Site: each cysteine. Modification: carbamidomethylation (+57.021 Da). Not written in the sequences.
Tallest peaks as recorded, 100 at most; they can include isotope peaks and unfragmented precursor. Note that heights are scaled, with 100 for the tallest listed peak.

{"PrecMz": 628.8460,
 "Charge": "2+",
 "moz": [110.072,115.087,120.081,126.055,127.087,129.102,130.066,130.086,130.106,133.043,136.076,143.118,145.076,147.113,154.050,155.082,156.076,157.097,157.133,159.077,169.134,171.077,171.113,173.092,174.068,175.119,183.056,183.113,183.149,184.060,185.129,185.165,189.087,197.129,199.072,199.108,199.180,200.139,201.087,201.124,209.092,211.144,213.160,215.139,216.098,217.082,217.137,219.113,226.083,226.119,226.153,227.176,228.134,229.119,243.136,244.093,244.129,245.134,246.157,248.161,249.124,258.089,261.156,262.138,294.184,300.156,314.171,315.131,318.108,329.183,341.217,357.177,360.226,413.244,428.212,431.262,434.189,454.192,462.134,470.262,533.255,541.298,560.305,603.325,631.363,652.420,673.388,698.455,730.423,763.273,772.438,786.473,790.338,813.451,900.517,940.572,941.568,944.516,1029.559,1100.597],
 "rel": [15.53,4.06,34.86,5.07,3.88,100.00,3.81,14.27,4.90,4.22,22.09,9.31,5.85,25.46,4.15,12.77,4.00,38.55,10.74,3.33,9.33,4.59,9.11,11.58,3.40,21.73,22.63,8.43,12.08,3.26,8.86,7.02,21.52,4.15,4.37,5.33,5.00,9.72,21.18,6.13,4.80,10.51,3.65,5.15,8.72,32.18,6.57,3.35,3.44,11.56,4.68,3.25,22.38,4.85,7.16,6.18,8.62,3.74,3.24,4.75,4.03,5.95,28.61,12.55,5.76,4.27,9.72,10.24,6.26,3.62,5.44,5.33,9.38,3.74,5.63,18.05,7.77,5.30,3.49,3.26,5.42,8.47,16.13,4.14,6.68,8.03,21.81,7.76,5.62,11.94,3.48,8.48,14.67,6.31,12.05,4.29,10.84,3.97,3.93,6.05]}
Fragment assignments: 129.102 [a2] | 130.086 [y1-NH3] | 130.106 [a2 M+1] | 147.113 [y1] | 157.097 [b2] | 200.139 [a3] | 228.134 [b3] | 244.129 [y2-NH3] | 261.156 [y2] | 300.156 [internal VAE] | 314.171 [internal LEA] | 315.131 [internal AEN] | 329.183 [a4] | 341.217 [internal NLL] | 357.177 [b4] | 360.226 [y3] | 428.212 [internal AENL] | 431.262 [y4] | 454.192 [b5-NH3] | 470.262 [internal ENLL] | 560.305 [y5] | 673.388 [y6] | 786.473 [y7] | 900.517 [y8] | 1029.559 [y9] | 1100.597 [y10]
Suggested sequence: GVAENLLEAVNK
Certainty: 99%
Share of listed intensity explained: 40%; Bond coverage: 10 of 11; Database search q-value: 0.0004; Cleavage: one end was not made by the enzyme

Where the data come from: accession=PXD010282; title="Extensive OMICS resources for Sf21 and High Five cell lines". The study's record names Spodoptera frugiperda and Trichoplusia ni. Experimental condition: strain: Sf21; material: cells; extract: tryptic peptides, high pH reversed-phase prefractionated; method: MaxQuant Andromeda peak list, HCD FTMS. Protease: trypsin. Fragment peaks have been charge-reduced to 1+ wherever their charge could be determined.